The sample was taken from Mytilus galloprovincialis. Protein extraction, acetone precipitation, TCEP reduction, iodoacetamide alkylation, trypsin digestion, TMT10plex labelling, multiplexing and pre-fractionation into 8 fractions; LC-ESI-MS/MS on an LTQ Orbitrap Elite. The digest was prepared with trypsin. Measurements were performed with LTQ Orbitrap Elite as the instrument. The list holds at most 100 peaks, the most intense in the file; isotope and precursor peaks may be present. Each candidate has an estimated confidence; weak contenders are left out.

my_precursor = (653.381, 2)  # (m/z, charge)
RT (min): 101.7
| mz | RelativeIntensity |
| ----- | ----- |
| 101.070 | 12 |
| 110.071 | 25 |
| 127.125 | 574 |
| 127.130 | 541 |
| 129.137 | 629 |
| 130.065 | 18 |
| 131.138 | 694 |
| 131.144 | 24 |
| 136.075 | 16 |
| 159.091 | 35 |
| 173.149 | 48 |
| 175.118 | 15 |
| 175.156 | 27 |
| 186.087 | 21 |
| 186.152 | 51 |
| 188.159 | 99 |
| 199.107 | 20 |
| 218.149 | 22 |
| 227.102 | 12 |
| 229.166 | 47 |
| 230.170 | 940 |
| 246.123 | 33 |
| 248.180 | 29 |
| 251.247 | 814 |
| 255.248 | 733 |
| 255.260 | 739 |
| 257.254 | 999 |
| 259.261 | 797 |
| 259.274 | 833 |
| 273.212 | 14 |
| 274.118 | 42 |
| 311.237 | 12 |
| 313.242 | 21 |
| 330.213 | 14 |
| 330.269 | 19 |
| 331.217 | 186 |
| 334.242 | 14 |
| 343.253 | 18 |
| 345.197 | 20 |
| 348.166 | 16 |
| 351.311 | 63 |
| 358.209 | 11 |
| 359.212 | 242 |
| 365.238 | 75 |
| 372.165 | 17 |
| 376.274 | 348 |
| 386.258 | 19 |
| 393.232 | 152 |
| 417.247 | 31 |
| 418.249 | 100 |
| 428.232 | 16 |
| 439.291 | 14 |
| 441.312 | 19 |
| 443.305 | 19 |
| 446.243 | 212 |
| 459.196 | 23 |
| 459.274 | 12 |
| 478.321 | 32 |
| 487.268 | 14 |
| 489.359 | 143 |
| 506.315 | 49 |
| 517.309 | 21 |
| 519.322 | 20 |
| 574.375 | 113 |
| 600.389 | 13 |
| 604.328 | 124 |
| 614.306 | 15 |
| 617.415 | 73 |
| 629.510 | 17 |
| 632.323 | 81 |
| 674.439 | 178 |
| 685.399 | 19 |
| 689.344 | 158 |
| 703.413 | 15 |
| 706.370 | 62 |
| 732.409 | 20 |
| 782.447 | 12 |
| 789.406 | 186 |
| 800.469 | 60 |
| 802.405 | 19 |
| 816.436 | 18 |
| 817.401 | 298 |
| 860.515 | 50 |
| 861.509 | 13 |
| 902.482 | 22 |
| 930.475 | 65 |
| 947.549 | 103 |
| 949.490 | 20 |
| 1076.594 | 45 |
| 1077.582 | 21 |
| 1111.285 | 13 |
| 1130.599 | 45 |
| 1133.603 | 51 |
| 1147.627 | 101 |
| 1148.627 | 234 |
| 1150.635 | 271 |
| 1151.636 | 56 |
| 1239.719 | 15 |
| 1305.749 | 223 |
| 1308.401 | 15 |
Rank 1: (+229.16)-ESWGQIK(+229.16), probability 0.99
PTMs: a TMT 6/10/11-plex tag on the N-terminus and a TMT 6/10/11-plex tag on K7; Chemical formula: C54[13C]8H98N12[15N]2O16; Share of listed intensity explained: 45%; Bond coverage: 6 of 6; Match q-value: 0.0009; Protein match: HIG1 domain-containing protein (MGAL_10B044361, A0A8B6GE11); Organism: Mytilus galloprovincialis; Precursor neutral mass: 1304.747 Da
Explained peaks: [(376.27, "y1"), (489.36, "y2"), (617.42, "y3"), (674.44, "y4"), (860.52, "y5"), (947.55, "y6"), (359.21, "b1"), (446.24, "b2"), (632.32, "b3"), (689.34, "b4"), (817.40, "b5"), (600.39, "y3-NH3"), (428.23, "b2-H2O"), (614.31, "b3-H2O"), (331.22, "a1"), (418.25, "a2"), (604.33, "a3"), (789.41, "a5"), (1305.75, "precursor"), (372.17, "internal WGQ"), (459.20, "internal SWGQ"), (101.07, "immonium Q"), (159.09, "immonium W"), (230.17, "cleaved tag"), (127.13, "tag reporter"), (127.13, "tag reporter"), (129.14, "tag reporter"), (131.14, "tag reporter"), (131.14, "tag reporter")]